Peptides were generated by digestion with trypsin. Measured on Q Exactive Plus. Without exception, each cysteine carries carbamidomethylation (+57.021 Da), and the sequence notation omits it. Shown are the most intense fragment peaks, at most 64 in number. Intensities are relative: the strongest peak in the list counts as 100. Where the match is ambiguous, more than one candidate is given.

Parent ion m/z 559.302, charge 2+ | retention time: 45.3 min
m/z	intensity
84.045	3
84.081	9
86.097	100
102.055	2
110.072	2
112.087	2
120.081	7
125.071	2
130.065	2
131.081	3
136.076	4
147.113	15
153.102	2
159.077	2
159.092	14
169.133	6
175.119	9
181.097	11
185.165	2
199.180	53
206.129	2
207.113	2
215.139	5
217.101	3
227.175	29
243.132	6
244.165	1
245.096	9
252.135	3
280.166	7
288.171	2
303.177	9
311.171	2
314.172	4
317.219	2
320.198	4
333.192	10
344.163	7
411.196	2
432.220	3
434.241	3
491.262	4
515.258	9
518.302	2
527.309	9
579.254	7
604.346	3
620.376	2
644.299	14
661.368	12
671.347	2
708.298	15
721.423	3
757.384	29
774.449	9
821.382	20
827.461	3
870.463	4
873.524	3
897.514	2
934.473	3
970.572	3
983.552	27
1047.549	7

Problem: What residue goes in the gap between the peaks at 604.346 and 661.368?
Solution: The residue mass of glycine (G) is 57.021, which matches the gap of 57.022.

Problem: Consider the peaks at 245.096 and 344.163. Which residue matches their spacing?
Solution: The match is valine (V): gap 99.067, residue mass 99.068.

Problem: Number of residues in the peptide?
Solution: Length: 10 residues.

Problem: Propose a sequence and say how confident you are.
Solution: {"M(+15.99)PVLGLGTWK": 0.90}

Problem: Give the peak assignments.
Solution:
- 84.081: imm. K-NH3
- 86.097: imm. L/I
- 147.113: y1
- 159.092: imm. W
- 181.097: b2-CH4SO
- 217.101: a2
- 245.096: b2
- 280.166: b3-CH4SO
- 333.192: y2
- 344.163: b3
- 434.241: y3
- 491.262: y4
- 527.309: p-CH4SO^2
- 604.346: y5
- 620.376: b7-CH4SO
- 661.368: y6
- 721.423: b8-CH4SO
- 774.449: y7
- 873.524: y8
- 970.572: y9

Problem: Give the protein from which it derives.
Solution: Aldo-keto reductase family 1 member B1 (A0A8C0QGG0), residues 13 to 22; it is shared, with other genes numbering 2.

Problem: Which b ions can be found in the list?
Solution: b2 and b3.

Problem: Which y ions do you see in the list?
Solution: y1, y2, y3, y4, y5, y6, y7, y8 and y9.

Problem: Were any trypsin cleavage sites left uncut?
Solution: The peptide contains none.